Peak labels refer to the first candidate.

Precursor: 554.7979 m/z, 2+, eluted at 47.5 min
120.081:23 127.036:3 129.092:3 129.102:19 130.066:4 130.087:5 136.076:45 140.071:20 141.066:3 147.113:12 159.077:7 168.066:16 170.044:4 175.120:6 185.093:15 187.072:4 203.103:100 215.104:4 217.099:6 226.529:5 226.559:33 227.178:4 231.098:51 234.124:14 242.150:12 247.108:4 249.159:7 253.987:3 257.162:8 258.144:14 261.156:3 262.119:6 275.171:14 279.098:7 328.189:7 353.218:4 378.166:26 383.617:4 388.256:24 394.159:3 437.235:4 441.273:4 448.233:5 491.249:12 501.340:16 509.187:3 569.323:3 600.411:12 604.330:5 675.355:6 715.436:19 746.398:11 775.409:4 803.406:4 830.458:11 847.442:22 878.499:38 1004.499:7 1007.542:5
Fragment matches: 147.113 = y1, 275.171 = y2, 388.256 = y3, 501.340 = y4, 600.411 = y5, 715.436 = y6, 878.499 = y7, 1007.542 = y8, 231.098 = b2, 394.159 = b3, 509.187 = b4, 129.102 = y1-H2O, 130.087 = y1-NH3, 257.162 = y2-H2O, 258.144 = y2-NH3, 203.103 = a2, 215.104 = internal-DV, 227.178 = internal-IL, 242.150 = internal-LQ, 279.098 = internal-YD, 328.189 = internal-DVI, 378.166 = internal-YDV, 441.273 = internal-DVIL, 491.249 = internal-YDVI, 136.076 = Imm-Y
Sequence: TEYDVILQK [confident]
Modifications: none | Formula: C50H81N11O17 | Theoretical neutral mass: 1107.5812 Da | Bonds covered: 8 of 8 | Neutral mass: 1107.581 Da

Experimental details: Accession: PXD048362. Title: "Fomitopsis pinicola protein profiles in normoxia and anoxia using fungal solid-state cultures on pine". Taxon: Fomitopsis pinicola. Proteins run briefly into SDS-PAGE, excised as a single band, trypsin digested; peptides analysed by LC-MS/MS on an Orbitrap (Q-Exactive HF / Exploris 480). Cleavage enzyme: trypsin. Run on Orbitrap Exploris 480.